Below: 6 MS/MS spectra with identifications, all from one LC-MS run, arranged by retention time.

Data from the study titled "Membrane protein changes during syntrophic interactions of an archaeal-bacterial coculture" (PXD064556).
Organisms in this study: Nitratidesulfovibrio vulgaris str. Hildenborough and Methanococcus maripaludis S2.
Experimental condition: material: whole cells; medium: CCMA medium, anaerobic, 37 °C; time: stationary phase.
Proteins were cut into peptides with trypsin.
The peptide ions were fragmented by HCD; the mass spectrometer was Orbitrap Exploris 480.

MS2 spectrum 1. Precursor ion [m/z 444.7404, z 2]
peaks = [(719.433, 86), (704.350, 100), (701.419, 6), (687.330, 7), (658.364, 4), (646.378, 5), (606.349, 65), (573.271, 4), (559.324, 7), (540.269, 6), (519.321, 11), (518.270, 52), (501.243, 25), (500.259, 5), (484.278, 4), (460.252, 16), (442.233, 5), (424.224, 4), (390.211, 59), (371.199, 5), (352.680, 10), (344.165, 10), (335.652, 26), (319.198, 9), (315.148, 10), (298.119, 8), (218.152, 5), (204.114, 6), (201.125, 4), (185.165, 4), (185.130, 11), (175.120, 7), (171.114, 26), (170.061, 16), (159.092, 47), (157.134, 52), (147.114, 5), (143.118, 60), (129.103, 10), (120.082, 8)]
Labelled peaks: 175.120 is y1 +R | 390.211 is y4 +GAS | 518.270 is y5 +Q | 704.350 is y6 +W | 352.680 is y6++ | 185.130 is b2 +AI | 500.259 is y5-H2O | 501.243 is y5-NH3 | 687.330 is y6-NH3 | 344.165 is y6-NH3++ | 157.134 is a2 | 315.148 is internal-WQ | 159.092 is Imm-W
Possible peptides: {"AIWQGASR": "99%"}
Modifications: none
Calculated monoisotopic mass: 887.4613 Da
Bonds covered: 4 of 7
Stretches of unproven order: A1-I2, G5-S7

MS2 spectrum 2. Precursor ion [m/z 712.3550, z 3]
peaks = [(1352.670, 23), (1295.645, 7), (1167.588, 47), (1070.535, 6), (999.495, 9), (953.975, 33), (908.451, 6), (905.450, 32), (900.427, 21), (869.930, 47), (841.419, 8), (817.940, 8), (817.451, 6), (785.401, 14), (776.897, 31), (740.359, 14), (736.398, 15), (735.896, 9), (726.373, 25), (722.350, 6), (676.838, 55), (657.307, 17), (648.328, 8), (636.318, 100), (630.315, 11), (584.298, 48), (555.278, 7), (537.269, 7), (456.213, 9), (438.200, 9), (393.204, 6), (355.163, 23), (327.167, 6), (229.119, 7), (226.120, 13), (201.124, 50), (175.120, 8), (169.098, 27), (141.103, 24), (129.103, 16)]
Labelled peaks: 175.120 is y1 +R | 657.307 is y5 | 785.401 is y6 +K | 393.204 is y6++ | 900.427 is y7 +D | 999.495 is y8 +V | 1070.535 is y9 +A | 1167.588 is y10 +P | 584.298 is y10++ | 1295.645 is y12 +GA | 648.328 is y12++ | 1352.670 is y13 +G | 676.838 is y13++ | 726.373 is y14++ +V | 776.897 is y15++ +T | 841.419 is y16++ +E | 869.930 is y17++ +G | 905.450 is y18++ +A | 953.975 is y19++ +P | 636.318 is y19+++ | 229.119 is b2 +DI | 201.124 is a2 | 141.103 is internal-PA-CO | 169.098 is internal-PA | 226.120 is internal-PAG | 355.163 is internal-PAGE | 456.213 is internal-PAGET | 555.278 is internal-PAGETV
Possible peptides: {"DIPAGETVGGAPAVDKSTYMR": "99%"}
Modifications: none
Calculated monoisotopic mass: 2134.0365 Da
Bonds covered: 15 of 20
Stretches of unproven order: D1-I2, G10-A11, S17-M20

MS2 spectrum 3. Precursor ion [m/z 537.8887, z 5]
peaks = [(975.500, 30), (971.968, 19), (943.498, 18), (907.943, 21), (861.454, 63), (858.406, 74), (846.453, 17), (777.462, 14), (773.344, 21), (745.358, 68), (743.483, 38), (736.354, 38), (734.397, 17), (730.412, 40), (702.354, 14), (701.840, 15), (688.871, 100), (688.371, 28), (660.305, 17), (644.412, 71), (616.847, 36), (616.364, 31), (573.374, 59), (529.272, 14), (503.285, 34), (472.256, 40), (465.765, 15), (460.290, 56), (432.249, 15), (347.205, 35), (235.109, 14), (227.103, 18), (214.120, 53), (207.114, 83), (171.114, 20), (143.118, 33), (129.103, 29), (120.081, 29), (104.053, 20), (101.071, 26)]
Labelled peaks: 347.205 is y3 +TAR | 460.290 is y4 +L | 573.374 is y5 +L | 644.412 is y6 +A | 743.483 is y7 +V | 171.114 is b2 +AV | 472.256 is b9++ | 701.840 is b14++ | 745.358 is b15++ +S | 858.406 is b17++ +PE | 907.943 is b18++ +V | 971.968 is b19++ +Q | 736.354 is b15-H2O++ | 143.118 is a2 | 227.103 is internal-PE | 101.071 is Imm-Q
Possible peptides: {"AVIDAHAKHEGDTGSPEVQVALLTAR": "90%"}
Modifications: none
Calculated monoisotopic mass: 2684.3882 Da
Bonds covered: 11 of 25
Stretches of unproven order: A1-V2, I3-H9, E10-G14, P16-E17, T24-R26

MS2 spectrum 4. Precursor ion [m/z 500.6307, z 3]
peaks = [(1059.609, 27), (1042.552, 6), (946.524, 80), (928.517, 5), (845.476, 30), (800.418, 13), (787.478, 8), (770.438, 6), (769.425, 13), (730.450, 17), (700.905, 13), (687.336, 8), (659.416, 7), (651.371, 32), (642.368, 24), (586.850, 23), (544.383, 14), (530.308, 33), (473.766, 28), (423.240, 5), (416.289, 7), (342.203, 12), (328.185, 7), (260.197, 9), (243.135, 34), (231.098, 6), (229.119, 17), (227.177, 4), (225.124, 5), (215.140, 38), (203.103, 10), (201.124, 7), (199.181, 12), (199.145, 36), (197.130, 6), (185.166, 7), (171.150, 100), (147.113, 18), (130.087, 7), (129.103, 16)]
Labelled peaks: 147.113 is y1 +K | 260.197 is y2 +I | 416.289 is y4 +GV | 544.383 is y5 +K | 659.416 is y6 +D | 730.450 is y7 +A | 845.476 is y8 +D | 423.240 is y8++ | 946.524 is y9 +T | 473.766 is y9++ | 1059.609 is y10 +I | 530.308 is y10++ | 586.850 is y11++ +L | 651.371 is y12++ +E | 700.905 is y13++ +V | 199.145 is b2 +VV | 328.185 is b3 +E | 770.438 is b7 | 129.103 is y1-H2O | 130.087 is y1-NH3 | 928.517 is y9-H2O | 642.368 is y12-H2O++ | 171.150 is a2 | 197.130 is internal-IT-H2O | 199.181 is internal-LI-CO | 201.124 is internal-VE-CO | 215.140 is internal-IT | 225.124 is internal-EL-H2O | 227.177 is internal-LI | 229.119 is internal-VE | 243.135 is internal-EL | 342.203 is internal-VEL
Possible peptides: {"VVELITDADKGVIK": "99%"}
Modifications: none
Calculated monoisotopic mass: 1498.8607 Da
Bonds covered: 12 of 13
Stretches of unproven order: G11-V12

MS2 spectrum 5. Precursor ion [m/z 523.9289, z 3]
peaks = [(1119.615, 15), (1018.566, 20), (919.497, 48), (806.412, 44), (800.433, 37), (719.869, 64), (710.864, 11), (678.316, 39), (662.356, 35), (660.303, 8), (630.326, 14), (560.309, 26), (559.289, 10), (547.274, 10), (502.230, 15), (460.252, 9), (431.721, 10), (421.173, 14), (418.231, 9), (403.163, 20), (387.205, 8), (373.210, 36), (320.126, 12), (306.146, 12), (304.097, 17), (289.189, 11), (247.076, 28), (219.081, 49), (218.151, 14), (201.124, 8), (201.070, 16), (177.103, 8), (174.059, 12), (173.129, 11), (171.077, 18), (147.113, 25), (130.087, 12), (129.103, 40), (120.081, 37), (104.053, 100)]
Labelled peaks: 147.113 is y1 +K | 218.151 is y2 +A | 289.189 is y3 +A | 418.231 is y4 +E | 547.274 is y5 +E | 678.316 is y6 +M | 806.412 is y7 +K | 919.497 is y8 +L | 460.252 is y8++ | 1018.566 is y9 +V | 1119.615 is y10 +T | 560.309 is y10++ | 662.356 is y12++ +GF | 719.869 is y13++ +D | 247.076 is b2 +MD | 304.097 is b3 +G | 129.103 is y1-H2O | 130.087 is y1-NH3 | 201.124 is y2-NH3 | 660.303 is y6-H2O | 710.864 is y13-H2O++ | 219.081 is a2 | 306.146 is internal-GFT | 320.126 is internal-DGF | 421.173 is internal-DGFT | 104.053 is Imm-M | 120.081 is Imm-F
Possible peptides: {"MDGFTVLKMEEAAK": "99%"}
Modifications: none
Calculated monoisotopic mass: 1568.7579 Da
Bonds covered: 13 of 13
Stretches of unproven order: none

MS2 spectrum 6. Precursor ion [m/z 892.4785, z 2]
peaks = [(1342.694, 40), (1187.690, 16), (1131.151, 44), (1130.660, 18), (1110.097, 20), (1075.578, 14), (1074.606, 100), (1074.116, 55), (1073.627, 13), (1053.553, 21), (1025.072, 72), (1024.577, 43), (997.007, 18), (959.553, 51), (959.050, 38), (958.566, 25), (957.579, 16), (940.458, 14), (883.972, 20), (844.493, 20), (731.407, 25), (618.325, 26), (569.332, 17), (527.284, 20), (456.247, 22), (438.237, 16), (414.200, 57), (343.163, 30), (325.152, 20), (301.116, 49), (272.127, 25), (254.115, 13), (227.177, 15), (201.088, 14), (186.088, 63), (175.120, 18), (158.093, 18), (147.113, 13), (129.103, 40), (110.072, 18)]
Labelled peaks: 175.120 is y1 +R | 731.407 is y7 | 844.493 is y8 +L | 957.579 is y9 +L | 186.088 is b2 +QG | 414.200 is b8++ | 1053.553 is b10 +LL | 527.284 is b10++ | 158.093 is a2 | 883.972 is parent-NH3++
Possible peptides: {"QGRPAMDALLSGLDLAR": "90%"}
Modifications: none
Calculated monoisotopic mass: 1782.9411 Da
Bonds covered: 5 of 16
Stretches of unproven order: Q1-G2, R3-A8, S11-A16
Looks chimeric with: EAAAILLIEVDGHPAQVEDDAATVVK (3+, m/z 892.14): 147.113 is y1 | 201.088 is b2 | 272.127 is b3 | 343.163 is b4 | 456.247 is b5 | 569.332 is b6 | 1342.694 is y13